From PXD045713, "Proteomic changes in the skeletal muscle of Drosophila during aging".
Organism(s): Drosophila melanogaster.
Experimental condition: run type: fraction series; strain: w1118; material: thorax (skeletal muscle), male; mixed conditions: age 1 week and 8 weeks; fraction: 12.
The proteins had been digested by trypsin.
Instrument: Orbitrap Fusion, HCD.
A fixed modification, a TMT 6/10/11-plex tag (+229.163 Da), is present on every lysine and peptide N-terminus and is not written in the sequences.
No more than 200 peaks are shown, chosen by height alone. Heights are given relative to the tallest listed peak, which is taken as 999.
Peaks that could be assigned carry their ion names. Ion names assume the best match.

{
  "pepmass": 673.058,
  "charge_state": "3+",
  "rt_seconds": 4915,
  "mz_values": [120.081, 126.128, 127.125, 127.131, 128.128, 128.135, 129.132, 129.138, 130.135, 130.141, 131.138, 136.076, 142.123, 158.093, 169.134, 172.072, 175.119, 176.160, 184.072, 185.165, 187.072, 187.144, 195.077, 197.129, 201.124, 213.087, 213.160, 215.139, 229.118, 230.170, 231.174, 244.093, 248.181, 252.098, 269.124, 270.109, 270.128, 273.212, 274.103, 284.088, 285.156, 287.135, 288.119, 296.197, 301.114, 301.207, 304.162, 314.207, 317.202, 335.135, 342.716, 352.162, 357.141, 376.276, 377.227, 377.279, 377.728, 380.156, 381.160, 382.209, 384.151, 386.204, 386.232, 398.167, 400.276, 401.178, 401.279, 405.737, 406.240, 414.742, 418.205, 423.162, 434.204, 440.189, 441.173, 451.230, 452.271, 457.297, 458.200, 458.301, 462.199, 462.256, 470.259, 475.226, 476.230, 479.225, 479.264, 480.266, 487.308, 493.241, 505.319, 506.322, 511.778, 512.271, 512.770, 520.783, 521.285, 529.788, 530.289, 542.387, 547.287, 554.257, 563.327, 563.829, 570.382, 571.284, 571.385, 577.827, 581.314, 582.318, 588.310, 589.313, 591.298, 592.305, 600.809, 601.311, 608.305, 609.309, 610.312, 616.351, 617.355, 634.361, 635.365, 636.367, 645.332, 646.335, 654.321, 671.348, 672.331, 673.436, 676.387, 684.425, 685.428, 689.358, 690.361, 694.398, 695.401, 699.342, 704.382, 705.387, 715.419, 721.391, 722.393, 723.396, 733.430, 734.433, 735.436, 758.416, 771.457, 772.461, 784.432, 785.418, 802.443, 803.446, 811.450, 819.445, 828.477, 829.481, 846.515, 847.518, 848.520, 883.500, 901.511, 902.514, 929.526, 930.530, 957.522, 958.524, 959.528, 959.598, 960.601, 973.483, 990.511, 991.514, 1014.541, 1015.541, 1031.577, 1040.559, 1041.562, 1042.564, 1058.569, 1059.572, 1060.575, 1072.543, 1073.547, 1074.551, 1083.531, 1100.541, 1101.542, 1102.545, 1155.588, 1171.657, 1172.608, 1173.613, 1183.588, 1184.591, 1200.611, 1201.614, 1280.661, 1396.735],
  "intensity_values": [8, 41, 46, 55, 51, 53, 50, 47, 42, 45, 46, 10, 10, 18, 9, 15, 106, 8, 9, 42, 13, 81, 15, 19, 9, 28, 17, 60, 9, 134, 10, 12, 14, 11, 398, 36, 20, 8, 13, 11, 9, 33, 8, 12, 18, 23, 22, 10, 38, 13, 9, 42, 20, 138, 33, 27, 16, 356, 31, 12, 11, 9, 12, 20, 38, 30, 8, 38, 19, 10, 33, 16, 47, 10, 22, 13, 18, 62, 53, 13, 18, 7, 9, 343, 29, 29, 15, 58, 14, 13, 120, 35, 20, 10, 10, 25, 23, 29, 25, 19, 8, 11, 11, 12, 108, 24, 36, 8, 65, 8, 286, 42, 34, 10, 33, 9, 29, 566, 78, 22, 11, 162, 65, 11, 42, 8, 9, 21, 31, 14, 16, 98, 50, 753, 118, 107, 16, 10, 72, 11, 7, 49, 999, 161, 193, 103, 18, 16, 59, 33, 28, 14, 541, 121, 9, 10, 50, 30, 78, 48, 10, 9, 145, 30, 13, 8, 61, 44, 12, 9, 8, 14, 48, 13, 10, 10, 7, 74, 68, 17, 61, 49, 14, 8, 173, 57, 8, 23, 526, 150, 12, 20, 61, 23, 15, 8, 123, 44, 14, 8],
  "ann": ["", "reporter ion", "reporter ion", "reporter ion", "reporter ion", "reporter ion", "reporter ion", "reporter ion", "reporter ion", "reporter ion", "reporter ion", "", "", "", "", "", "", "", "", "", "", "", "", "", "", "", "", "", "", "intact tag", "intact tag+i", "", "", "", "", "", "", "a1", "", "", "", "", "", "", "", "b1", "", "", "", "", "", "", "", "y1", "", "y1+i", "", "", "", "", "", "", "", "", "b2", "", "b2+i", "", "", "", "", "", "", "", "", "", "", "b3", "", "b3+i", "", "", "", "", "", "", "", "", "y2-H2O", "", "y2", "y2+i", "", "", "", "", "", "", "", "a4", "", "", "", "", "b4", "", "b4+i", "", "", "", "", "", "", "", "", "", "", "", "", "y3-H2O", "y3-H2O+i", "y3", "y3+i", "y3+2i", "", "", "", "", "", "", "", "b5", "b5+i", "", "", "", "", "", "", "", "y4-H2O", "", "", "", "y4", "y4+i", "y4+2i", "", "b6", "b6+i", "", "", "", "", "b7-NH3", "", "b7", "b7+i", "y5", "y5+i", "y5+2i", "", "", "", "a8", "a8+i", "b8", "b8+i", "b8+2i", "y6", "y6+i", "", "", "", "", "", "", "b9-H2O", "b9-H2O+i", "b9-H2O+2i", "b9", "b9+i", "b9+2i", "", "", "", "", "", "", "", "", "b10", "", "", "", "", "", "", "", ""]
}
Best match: AVGINSGETLIVEEK, probability 0.99
Modified residues: only the fixed ones | Formula: C83[13C]8H155N19[15N]2O29 | Explained intensity: 24% | Cleavages seen: 14 of 14 | From protein: Ubiquitin thioesterase Otu1 (Yod1, Q9VRJ9) | Location: 69-83 | Species: Drosophila melanogaster | Order not shown by the fragments: none